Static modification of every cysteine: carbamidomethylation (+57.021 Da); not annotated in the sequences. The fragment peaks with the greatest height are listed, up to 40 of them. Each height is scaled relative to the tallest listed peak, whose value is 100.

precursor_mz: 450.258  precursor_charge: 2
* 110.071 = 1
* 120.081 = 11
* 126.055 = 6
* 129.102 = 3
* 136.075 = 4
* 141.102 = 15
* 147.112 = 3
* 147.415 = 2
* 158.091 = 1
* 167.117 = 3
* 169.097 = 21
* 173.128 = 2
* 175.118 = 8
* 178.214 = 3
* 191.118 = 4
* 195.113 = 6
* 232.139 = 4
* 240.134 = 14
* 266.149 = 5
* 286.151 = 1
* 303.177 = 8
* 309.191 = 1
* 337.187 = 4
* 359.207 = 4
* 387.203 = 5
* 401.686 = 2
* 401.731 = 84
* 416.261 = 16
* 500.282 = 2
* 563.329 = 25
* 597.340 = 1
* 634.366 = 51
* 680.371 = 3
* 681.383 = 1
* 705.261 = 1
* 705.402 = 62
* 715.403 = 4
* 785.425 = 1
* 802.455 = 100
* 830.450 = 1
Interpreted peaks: 120.081 (imm(F)) | 141.102 (int PA-CO) | 158.091 (y(1)-NH3) | 167.117 (a(2)) | 169.097 (int PA) | 175.118 (y(1)) | 195.113 (b(2)) | 232.139 (y(2)) | 240.134 (int PAA) | 266.149 (b(3)) | 286.151 (y(3)-NH3) | 303.177 (y(3)) | 309.191 (a(4)) | 337.187 (b(4)) | 387.203 (int PAAF) | 401.731 (y(8)++) | 416.261 (y(4)) | 500.282 (int PAAFL) | 563.329 (y(5)) | 597.340 (b(6)) | 634.366 (y(6)) | 705.402 (y(7)) | 785.425 (y(8)-NH3) | 802.455 (y(8))
Leading candidate: PPAAFLAGR, 99%
Matched intensity: 91%
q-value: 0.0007
Neutral mass: 898.501 Da

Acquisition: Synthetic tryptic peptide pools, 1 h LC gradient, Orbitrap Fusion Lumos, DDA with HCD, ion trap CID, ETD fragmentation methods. The experiment used HCD for fragmentation. These are synthetic peptides, not a digest.